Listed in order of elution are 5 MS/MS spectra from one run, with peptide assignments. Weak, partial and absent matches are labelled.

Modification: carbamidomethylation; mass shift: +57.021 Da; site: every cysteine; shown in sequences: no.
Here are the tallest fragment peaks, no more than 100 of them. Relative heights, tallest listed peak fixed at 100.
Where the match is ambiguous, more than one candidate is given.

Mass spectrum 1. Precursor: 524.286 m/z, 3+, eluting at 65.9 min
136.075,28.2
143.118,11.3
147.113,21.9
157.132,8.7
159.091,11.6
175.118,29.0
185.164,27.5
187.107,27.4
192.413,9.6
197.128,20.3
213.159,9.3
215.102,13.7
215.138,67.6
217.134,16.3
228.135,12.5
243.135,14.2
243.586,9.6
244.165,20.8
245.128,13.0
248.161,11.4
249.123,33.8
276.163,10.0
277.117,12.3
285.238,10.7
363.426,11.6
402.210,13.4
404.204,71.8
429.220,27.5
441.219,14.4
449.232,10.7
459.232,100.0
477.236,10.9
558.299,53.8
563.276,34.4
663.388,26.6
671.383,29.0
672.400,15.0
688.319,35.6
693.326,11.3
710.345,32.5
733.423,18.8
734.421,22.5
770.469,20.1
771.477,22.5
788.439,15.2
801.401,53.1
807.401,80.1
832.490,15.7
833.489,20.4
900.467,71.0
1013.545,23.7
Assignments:
y1+: 175.118
y2+: 276.163
y4+: 402.210
y5+: 459.232
y6+: 558.299
y7+: 671.383
b6+: 688.319
b7+: 801.401
b8+: 900.467
b9+: 1013.545
y5-H2O+: 441.219
Matches: {"KSDIDEIVLVGGS(-18.01)TR": 0.70, "KSDIDEIVLVGGST(-18.01)R": 0.20}

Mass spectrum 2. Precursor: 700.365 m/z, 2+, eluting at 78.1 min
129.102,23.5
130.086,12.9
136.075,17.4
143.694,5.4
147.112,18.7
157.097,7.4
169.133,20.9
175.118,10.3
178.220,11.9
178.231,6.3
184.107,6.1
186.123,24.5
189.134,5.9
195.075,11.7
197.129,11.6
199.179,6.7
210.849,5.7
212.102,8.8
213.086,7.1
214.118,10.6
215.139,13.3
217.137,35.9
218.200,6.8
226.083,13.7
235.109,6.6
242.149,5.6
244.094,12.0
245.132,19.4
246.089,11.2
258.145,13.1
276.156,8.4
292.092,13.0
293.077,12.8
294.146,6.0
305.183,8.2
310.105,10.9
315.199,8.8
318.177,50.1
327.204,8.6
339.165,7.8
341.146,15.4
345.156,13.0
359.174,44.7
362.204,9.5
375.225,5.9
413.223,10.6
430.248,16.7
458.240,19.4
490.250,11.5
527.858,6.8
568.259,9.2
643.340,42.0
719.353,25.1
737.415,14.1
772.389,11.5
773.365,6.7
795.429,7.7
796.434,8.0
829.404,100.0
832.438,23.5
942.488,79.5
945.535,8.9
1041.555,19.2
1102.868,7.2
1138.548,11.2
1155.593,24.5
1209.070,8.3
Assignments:
y1+: 175.118
y2+: 318.177
y5+: 643.340
y6+: 772.389
y7+: 829.404
y8+: 942.488
y9+: 1041.555
y10+: 1155.593
b2+: 245.132
b3+: 359.174
b4+: 458.240
a2+: 217.137
a4+: 430.248
internal-NV-CO: 186.123
internal-NV: 214.118
internal-MN: 246.089
internal-NVI: 327.204
internal-MNV: 345.156
Matches: {"IMNVIGEPIDE(+14.02)R": 0.65, "IMNVIGEPIDER(+14.02)": 0.25}

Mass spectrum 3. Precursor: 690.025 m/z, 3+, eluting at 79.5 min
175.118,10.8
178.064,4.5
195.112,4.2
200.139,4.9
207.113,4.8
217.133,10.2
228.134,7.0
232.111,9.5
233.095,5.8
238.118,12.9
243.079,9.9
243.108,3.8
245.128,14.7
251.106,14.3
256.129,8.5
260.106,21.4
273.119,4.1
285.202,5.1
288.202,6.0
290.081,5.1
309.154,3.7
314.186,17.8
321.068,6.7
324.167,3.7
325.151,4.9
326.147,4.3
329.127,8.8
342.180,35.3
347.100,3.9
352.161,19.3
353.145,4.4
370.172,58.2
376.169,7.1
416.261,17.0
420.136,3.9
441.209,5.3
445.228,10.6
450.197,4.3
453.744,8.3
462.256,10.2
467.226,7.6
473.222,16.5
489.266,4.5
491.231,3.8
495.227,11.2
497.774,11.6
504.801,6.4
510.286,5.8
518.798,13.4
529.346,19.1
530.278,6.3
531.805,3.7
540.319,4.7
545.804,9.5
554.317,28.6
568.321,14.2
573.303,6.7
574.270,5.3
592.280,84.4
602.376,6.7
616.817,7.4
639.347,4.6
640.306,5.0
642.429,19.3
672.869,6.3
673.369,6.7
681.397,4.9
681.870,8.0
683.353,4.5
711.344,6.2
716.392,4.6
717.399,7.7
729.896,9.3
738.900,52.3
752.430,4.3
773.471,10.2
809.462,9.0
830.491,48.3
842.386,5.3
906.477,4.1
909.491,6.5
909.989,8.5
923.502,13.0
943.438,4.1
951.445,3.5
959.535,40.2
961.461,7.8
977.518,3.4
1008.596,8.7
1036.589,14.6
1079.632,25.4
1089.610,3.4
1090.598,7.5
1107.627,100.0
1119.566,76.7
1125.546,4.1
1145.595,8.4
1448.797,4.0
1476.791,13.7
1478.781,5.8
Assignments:
y2+: 251.106
y4+: 495.227
y5+: 592.280
b2+: 285.202
b5+: 568.321
b6+: 681.397
b7+: 809.462
b8+: 923.502
b8++: 462.256
b9+: 1036.589
b9++: 518.798
b10+: 1107.627
b10++: 554.317
b14+: 1476.791
b14++: 738.900
b17++: 909.491
y2-H2O+: 233.095
y5-H2O+: 574.270
y9-H2O+: 943.438
b8-NH3+: 906.477
b8-NH3++: 453.744
b9-NH3++: 510.286
b10-H2O+: 1089.610
b10-NH3+: 1090.598
b10-NH3++: 545.804
b13-H2O++: 672.869
b13-NH3++: 673.369
b14-H2O++: 729.896
a9+: 1008.596
a10+: 1079.632
a14+: 1448.797
internal-PGT-H2O: 238.118
internal-PGT: 256.129
internal-GTN: 273.119
internal-NPP: 309.154
internal-PPF: 342.180
internal-PGTN: 370.172
internal-PFM: 376.169
internal-PGTNP: 467.226
internal-PPFM: 473.222
b17++ iso1: 909.989
Matches: {"RKPADLQNLAPGTNPPFMT": 0.99}

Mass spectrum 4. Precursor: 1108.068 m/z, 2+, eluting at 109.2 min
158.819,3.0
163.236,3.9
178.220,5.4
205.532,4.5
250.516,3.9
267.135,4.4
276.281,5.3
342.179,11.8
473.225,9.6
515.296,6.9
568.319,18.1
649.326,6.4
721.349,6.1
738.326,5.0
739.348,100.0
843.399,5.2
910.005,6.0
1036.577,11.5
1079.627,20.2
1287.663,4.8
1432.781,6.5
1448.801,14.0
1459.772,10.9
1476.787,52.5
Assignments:
y2+: 267.135
y6+: 739.348
b5+: 568.319
b14+: 1476.787
b14-NH3+: 1459.772
a14+: 1448.801
internal-PPF: 342.179
Matches: {"RKPADLQNLAPGTNPPFMTF": 0.60}

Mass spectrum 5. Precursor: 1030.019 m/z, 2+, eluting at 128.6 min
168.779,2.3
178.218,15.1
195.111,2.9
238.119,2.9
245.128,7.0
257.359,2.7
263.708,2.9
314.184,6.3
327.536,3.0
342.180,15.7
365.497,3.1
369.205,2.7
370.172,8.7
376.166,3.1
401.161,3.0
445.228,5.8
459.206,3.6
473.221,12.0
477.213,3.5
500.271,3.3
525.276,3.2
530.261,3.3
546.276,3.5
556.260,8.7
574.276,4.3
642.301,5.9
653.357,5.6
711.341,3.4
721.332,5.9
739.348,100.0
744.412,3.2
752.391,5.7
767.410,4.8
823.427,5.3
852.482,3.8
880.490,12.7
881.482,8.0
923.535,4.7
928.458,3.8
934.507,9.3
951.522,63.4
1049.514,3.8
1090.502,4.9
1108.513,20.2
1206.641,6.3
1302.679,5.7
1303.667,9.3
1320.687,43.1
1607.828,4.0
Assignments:
y5+: 642.301
y6+: 739.348
y10+: 1108.513
b6+: 653.357
b7+: 767.410
b8+: 880.490
b9+: 951.522
b12+: 1206.641
b13+: 1320.687
y6-H2O+: 721.332
y10-H2O+: 1090.502
b9-NH3+: 934.507
b13-H2O+: 1302.679
b13-NH3+: 1303.667
a9+: 923.535
internal-PP: 195.111
internal-PF: 245.128
internal-PPF: 342.180
internal-PGTN: 370.172
internal-PFM: 376.166
internal-PPFM: 473.221
internal-PFMT: 477.213
Matches: {"KPADLQNLAPGTNPPFMTF": 0.90}

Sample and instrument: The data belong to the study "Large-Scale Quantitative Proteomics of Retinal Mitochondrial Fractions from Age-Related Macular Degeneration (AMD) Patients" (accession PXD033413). Species of origin: Homo sapiens. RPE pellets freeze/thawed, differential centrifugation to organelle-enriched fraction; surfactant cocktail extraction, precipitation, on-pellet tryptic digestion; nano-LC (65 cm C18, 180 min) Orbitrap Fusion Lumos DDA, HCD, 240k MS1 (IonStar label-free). Recorded for this sample: material: retinal pigment epithelium, organelle-enriched fraction; clinical group: early AMD (Minnesota Grading System stage 2). Proteolysis was carried out with trypsin. Mass spectrometer used: Orbitrap Fusion Lumos.